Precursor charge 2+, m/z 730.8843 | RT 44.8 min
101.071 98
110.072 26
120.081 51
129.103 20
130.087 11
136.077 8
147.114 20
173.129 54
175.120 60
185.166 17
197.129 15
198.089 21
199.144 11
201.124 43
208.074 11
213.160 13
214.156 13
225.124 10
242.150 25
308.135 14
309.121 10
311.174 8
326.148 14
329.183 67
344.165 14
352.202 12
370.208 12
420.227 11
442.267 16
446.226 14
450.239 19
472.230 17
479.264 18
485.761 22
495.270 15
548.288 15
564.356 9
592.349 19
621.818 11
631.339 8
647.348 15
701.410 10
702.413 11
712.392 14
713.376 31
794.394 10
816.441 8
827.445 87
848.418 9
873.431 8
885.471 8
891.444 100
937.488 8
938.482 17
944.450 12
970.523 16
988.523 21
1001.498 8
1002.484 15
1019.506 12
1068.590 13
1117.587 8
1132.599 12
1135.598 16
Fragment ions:
m/z 147.114: y1 +K
m/z 420.227: y3 +SW
m/z 548.288: y4 +Q
m/z 647.348: y5 +V
m/z 794.394: y6 +M[+15.9949]
m/z 891.444: y7 +P
m/z 446.226: y7++
m/z 1019.506: y8 +Q
m/z 1132.599: y9 +L
m/z 201.124: b2 +SL
m/z 329.183: b3 +Q
m/z 442.267: b4 +L
m/z 129.103: y1-H2O
m/z 130.087: y1-NH3
m/z 827.445: y7-CH4SO
m/z 873.431: y7-H2O
m/z 1001.498: y8-H2O
m/z 1002.484: y8-NH3
m/z 1068.590: y9-CH4SO
m/z 621.818: y10-H2O++
m/z 311.174: b3-H2O
m/z 173.129: a2
m/z 344.165: internal PM[+15.9949]V
m/z 370.208: internal QLQ
m/z 101.071: Imm-Q
Plausible peptides:
1. SLQLQPM[+15.9949]VQSWK, 99%
Modifications: oxidation on M7 | Formula: C65H105N17O19S | Monoisotopic mass: 1459.7493 Da | Precursor mass error: +3.2 ppm | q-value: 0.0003 | Source protein: MIOREX complex component 9 (MRX9, Q07349) | Residues: 202-213 | Organism: Saccharomyces cerevisiae | Measured neutral mass: 1459.754 Da | Order not shown by the fragments: S1-L2, S10-W11

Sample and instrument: Derived from Saccharomyces cerevisiae. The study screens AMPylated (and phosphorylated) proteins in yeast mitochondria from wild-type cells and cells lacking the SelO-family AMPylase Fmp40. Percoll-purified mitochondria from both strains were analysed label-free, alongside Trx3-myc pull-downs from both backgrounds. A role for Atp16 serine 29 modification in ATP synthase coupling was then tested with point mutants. Experimental condition: material: mitochondria; genotype: wild type; method: Orbitrap Exploris 480, DDA positive mode. Digest: trypsin. Fragmentation mode: HCD.